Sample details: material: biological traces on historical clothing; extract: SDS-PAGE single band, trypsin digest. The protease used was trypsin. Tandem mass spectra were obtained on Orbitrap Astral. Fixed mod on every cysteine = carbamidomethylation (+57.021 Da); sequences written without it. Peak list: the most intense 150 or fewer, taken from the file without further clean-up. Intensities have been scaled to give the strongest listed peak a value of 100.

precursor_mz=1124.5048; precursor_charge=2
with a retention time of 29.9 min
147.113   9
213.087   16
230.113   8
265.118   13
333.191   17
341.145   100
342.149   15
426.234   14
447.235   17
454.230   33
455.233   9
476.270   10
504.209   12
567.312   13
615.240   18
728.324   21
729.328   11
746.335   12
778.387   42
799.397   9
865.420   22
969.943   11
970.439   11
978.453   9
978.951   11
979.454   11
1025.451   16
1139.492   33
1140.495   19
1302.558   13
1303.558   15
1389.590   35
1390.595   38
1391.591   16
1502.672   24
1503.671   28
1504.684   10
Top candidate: EYPDQLLSYNCSPSFNWK (0.50) or EYPDQILSYNCSPSFNWK (0.50)
The I/L forms fit the peaks equally well.
Neutral mass: 2246.995 Da
Fragment ions, taking the likeliest candidate:
mz,ion
147.113,y1
333.191,y2
447.235,y3
778.387,y6
865.420,y7
1025.451,y8
1139.492,y9
1302.558,y10
1389.590,y11
1502.672,y12
978.453,y16 2+
746.335,b6
969.943,y16-NH3 2+
615.240,b5-H2O
728.324,b6-H2O
265.118,a2
213.087,int. PD
341.145,int. PDQ
454.230,int. PDQL
504.209,int. YPDQ
567.312,int. PDQLL
342.149,int. PDQ M+1
455.233,int. PDQL M+1
729.328,b6-H2O M+1
970.439,y16-NH3 2+ M+1
978.951,y16 2+ M+1
979.454,y16 2+ M+2
1140.495,y9 M+1
1303.558,y10 M+1
1390.595,y11 M+1
1391.591,y11 M+2
1503.671,y12 M+1
1504.684,y12 M+2